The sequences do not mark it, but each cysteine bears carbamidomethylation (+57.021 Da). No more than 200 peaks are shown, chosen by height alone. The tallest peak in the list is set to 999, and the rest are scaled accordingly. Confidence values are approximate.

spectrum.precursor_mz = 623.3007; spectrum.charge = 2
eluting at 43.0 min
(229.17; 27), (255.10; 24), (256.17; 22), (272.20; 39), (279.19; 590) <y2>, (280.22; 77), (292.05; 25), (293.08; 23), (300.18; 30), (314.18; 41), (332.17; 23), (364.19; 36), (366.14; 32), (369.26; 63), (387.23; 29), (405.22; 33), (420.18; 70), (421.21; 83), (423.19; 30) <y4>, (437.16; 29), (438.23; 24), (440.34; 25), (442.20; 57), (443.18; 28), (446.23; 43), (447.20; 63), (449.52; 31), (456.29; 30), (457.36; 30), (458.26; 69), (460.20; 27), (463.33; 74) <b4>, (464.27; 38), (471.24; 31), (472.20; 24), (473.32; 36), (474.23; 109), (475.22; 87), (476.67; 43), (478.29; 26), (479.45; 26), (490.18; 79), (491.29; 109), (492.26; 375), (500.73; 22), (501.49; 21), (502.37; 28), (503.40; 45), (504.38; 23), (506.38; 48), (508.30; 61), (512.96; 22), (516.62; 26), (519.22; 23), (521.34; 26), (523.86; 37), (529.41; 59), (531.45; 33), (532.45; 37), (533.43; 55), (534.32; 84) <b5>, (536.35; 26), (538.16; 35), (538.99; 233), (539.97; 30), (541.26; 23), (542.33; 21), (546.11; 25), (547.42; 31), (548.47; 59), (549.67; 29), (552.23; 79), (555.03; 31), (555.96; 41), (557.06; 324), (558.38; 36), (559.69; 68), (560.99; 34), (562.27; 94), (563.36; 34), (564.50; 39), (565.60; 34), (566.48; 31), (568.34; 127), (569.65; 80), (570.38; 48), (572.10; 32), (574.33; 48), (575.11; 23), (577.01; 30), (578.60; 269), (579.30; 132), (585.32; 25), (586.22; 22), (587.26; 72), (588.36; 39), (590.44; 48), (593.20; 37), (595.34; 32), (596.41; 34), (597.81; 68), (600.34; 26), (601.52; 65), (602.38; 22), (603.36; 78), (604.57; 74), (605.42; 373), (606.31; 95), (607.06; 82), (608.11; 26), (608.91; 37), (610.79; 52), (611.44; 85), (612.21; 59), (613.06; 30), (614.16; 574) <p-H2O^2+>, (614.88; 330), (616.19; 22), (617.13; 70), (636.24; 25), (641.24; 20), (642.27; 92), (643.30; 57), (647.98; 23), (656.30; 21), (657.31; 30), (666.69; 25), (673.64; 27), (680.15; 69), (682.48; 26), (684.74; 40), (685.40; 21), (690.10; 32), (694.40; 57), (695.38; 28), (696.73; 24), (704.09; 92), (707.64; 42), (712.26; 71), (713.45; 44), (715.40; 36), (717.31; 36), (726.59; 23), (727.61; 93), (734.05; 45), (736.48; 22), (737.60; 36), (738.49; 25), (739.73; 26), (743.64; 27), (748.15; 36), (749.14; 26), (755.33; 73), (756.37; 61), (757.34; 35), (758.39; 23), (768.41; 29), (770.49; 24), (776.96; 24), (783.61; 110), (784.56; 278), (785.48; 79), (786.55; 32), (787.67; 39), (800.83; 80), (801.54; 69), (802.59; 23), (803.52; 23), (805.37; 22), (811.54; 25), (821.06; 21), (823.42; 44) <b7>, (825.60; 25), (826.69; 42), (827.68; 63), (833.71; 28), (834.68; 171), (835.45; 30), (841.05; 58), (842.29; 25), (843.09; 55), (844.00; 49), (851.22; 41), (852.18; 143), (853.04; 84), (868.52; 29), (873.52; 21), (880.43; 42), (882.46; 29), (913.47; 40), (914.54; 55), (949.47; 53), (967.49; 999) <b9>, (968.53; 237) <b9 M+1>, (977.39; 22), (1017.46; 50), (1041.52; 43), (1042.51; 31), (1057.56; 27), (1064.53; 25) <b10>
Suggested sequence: HIIVACEGSPY
Match confidence: high, 99%
PTMs: only the fixed ones | Elemental formula: C55H84N14O17S | Calculated monoisotopic mass: 1244.5860 Da | Explained intensity: 20% | Backbone bonds with an ion: 5 of 10 | Protein: Ribonuclease pancreatic (RNASE1, P07998) | Location: 133-143 | Measured neutral mass: 1244.587 Da | Order not fixed by the main ion series: H1-V4, C6-E7, G8-S9

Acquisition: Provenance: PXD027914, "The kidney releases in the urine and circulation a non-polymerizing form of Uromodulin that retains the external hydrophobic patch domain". Sample origin: Homo sapiens. Conditions of this sample: method: Orbitrap Fusion Lumos, chymotrypsin digest, CID. Digestion of the proteins employed chymotrypsin. Fragmentation type: CID. The fragment scans are low resolution (about ±0.5 m/z).